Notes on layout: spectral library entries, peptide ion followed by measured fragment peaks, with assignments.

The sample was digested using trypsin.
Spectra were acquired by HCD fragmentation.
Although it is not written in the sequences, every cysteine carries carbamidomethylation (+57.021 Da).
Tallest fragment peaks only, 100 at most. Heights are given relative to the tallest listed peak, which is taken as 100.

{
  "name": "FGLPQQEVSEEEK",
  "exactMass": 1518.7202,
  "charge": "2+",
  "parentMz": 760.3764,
  "productMz": [101.071, 102.055, 115.087, 120.081, 129.066, 129.102, 130.087, 131.082, 136.076, 147.113, 159.077, 175.119, 185.093, 187.072, 198.124, 203.066, 204.134, 205.097, 212.103, 226.119, 231.062, 235.108, 240.099, 258.109, 258.145, 272.172, 274.103, 274.188, 276.156, 300.121, 314.183, 318.181, 327.129, 345.142, 354.177, 360.104, 369.142, 371.155, 398.165, 400.228, 416.176, 420.210, 480.222, 483.222, 490.262, 497.710, 513.314, 534.229, 544.241, 558.246, 561.233, 582.289, 589.333, 593.265, 601.780, 618.765, 621.273, 642.359, 647.344, 648.343, 658.323, 684.308, 706.420, 711.313, 717.408, 720.340, 724.314, 741.428, 742.442, 743.400, 817.439, 818.446, 849.382, 850.402, 851.472, 869.486, 874.461, 892.467, 918.476, 927.406, 931.520, 940.521, 960.414, 977.442, 1021.518, 1028.518, 1029.518, 1045.548, 1046.543, 1088.478, 1092.566, 1103.583, 1103.839, 1105.530, 1108.542, 1132.607, 1174.621, 1179.570, 1202.557, 1261.647],
  "rel": [8, 10, 6, 18, 11, 12, 7, 9, 14, 11, 11, 13, 5, 7, 4, 5, 12, 19, 6, 28, 16, 4, 15, 17, 9, 18, 32, 7, 6, 6, 5, 5, 17, 17, 12, 17, 8, 5, 15, 12, 14, 10, 4, 9, 15, 8, 16, 7, 13, 4, 7, 5, 8, 19, 100, 5, 18, 25, 8, 8, 8, 5, 5, 9, 5, 14, 7, 21, 11, 8, 13, 14, 14, 5, 5, 35, 12, 6, 15, 4, 7, 63, 12, 31, 7, 5, 7, 6, 8, 10, 5, 63, 4, 9, 7, 8, 19, 16, 47, 6],
  "annotation": ["imm. Q", "imm. E", "", "imm. F", "", "y1-H2O", "y1-NH3", "", "", "y1", "", "", "", "", "", "", "", "b2", "", "", "", "", "", "", "y2-H2O", "", "", "", "y2", "", "", "b3", "", "", "internal PQQ", "", "", "", "", "", "", "", "y8-H2O++", "internal PQQE", "", "", "", "", "", "", "", "internal PQQEV", "", "y10-NH3++", "y10++", "", "y5", "", "", "", "y11++", "", "", "", "", "y6", "", "", "", "", "", "", "y7", "", "", "", "", "", "", "", "", "", "y8-NH3", "y8", "", "", "", "", "", "y9-NH3", "", "", "", "", "", "", "", "", "y10", ""]
}
Confidence: fairly high, 90%

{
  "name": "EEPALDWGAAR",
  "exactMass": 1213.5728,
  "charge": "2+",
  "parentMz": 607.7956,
  "productMz": [101.071, 102.055, 106.275, 110.071, 120.081, 129.066, 129.102, 130.086, 132.102, 136.075, 141.102, 147.113, 157.133, 158.093, 159.091, 159.113, 167.081, 169.097, 173.129, 175.118, 183.150, 185.129, 187.108, 195.076, 196.145, 197.129, 199.181, 200.140, 201.087, 201.124, 207.113, 213.087, 215.139, 218.151, 227.175, 231.096, 233.164, 235.107, 241.082, 243.133, 246.156, 249.123, 256.166, 259.089, 260.197, 261.160, 270.109, 277.117, 282.181, 284.125, 288.118, 289.122, 294.181, 312.156, 329.182, 330.131, 330.181, 338.134, 348.192, 372.176, 374.214, 388.149, 397.208, 402.271, 406.160, 409.170, 433.282, 441.249, 443.213, 469.745, 478.750, 543.265, 554.335, 560.191, 560.293, 583.288, 643.291, 658.292, 660.353, 661.403, 675.319, 675.451, 751.393, 770.409, 773.441, 788.404, 844.484, 859.441, 865.432, 866.434, 867.462, 885.424, 914.468, 939.453, 956.493, 956.715, 973.516, 1029.487, 1102.551, 1116.517],
  "rel": [4, 19, 4, 11, 11, 4, 12, 7, 6, 33, 40, 14, 15, 4, 4, 11, 4, 69, 5, 16, 3, 11, 9, 12, 4, 5, 7, 5, 4, 6, 4, 15, 30, 5, 5, 38, 7, 9, 21, 23, 6, 4, 11, 20, 6, 3, 4, 4, 15, 3, 4, 4, 4, 3, 4, 4, 13, 25, 8, 4, 38, 5, 33, 5, 3, 14, 4, 7, 6, 5, 100, 4, 5, 4, 95, 3, 5, 3, 9, 4, 86, 3, 5, 8, 9, 81, 9, 62, 4, 7, 8, 4, 12, 4, 90, 3, 19, 25, 5, 17],
  "annotation": ["internal GA-CO", "a1", "", "", "", "internal GA", "", "", "", "", "internal PA-CO", "", "internal AL-CO", "y1-NH3", "imm. W", "", "", "internal PA", "", "y1", "", "internal AL", "", "", "", "", "", "", "", "", "", "", "", "", "", "a2", "", "", "b2-H2O", "", "y2", "", "", "b2", "", "", "", "", "internal PAL", "", "", "", "", "", "", "", "", "b3-H2O", "", "", "y4", "", "internal PALD", "", "", "b4-H2O", "", "", "", "y9-H2O++", "y9++", "y10++", "", "", "y5", "internal PALDW", "", "y6-NH3", "", "", "y6", "", "", "", "", "y7", "", "y8", "", "", "", "", "", "", "y9", "", "", "", "", ""]
}
Confidence: high, 99%

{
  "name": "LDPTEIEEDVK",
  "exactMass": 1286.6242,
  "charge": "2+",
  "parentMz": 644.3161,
  "productMz": [102.049, 109.942, 110.071, 120.081, 129.066, 129.102, 130.086, 136.076, 143.118, 147.077, 147.113, 155.081, 157.061, 169.097, 171.113, 175.119, 181.098, 183.113, 183.149, 185.165, 197.128, 199.108, 200.103, 201.123, 211.144, 213.087, 213.160, 215.139, 226.119, 227.103, 228.134, 229.118, 233.165, 242.152, 243.146, 246.181, 251.103, 254.149, 268.166, 271.140, 271.177, 272.088, 277.117, 290.098, 297.191, 299.171, 301.116, 310.138, 325.187, 327.167, 328.149, 342.131, 342.213, 355.161, 360.230, 370.208, 372.186, 375.189, 379.685, 383.157, 400.183, 403.182, 447.236, 459.737, 464.260, 490.251, 495.254, 521.258, 530.263, 537.209, 570.277, 577.345, 619.292, 626.352, 650.287, 692.372, 694.363, 732.376, 737.324, 744.350, 751.384, 758.365, 800.932, 814.347, 815.377, 821.417, 843.405, 861.418, 884.392, 900.454, 918.467, 962.465, 971.487, 972.457, 989.504, 997.471, 1059.524, 1075.542, 1088.575, 1112.506],
  "rel": [3, 1, 2, 5, 7, 4, 2, 2, 6, 2, 5, 7, 1, 2, 8, 9, 2, 4, 2, 3, 3, 6, 31, 9, 1, 1, 4, 1, 4, 2, 5, 7, 3, 1, 7, 10, 2, 3, 1, 21, 20, 6, 1, 11, 4, 16, 1, 3, 8, 2, 4, 2, 10, 2, 2, 6, 2, 2, 2, 2, 2, 2, 4, 19, 3, 2, 4, 2, 24, 4, 1, 16, 5, 2, 3, 9, 3, 8, 13, 1, 5, 3, 1, 6, 6, 6, 2, 9, 13, 2, 100, 13, 2, 5, 47, 2, 9, 1, 5, 3],
  "annotation": ["", "", "", "", "", "y1-H2O", "y1-NH3", "", "", "", "y1", "", "", "", "", "", "", "", "", "", "", "", "", "a2", "", "", "", "", "", "", "", "b2", "", "", "", "y2", "", "", "", "", "", "", "", "", "", "", "", "", "", "", "", "", "", "", "", "", "", "", "", "", "", "", "", "", "", "y4", "", "y9-H2O++", "y9++", "", "", "", "y5", "", "", "", "", "y6", "", "", "", "", "", "", "", "", "y7-H2O", "y7", "", "", "", "y8", "", "", "", "", "y9", "", "", ""]
}
Confidence: high, 99%

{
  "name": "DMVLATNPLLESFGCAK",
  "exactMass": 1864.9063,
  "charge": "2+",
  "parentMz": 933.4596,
  "productMz": [120.081, 129.102, 130.087, 136.076, 147.113, 169.134, 185.129, 185.165, 197.129, 200.142, 218.552, 219.080, 235.776, 244.131, 247.075, 249.161, 298.175, 300.158, 302.117, 303.329, 346.143, 389.172, 433.240, 435.202, 459.231, 514.256, 530.263, 534.286, 584.826, 605.324, 613.298, 669.300, 711.714, 718.402, 719.416, 798.346, 831.494, 911.425, 915.456, 945.563, 993.499, 1121.565, 1122.541, 1235.599, 1268.514, 1336.656, 1407.682, 1408.665, 1520.769, 1735.029],
  "rel": [19, 8, 7, 8, 15, 16, 7, 8, 10, 6, 7, 20, 6, 8, 61, 9, 8, 7, 6, 12, 62, 7, 14, 11, 15, 10, 10, 14, 7, 26, 8, 25, 8, 20, 9, 24, 29, 21, 8, 10, 8, 100, 17, 19, 10, 25, 30, 9, 16, 8],
  "annotation": ["imm. F", "y1-H2O", "y1-NH3", "", "y1", "", "internal LA", "", "", "", "", "a2", "", "", "b2", "", "", "", "", "", "b3", "", "", "y4", "b4", "", "b5", "", "", "", "b6-H2O", "y6", "", "", "", "y7", "", "y8", "", "", "", "y10", "", "y11", "", "y12", "y13", "", "y14", ""]
}
Confidence: high, 99%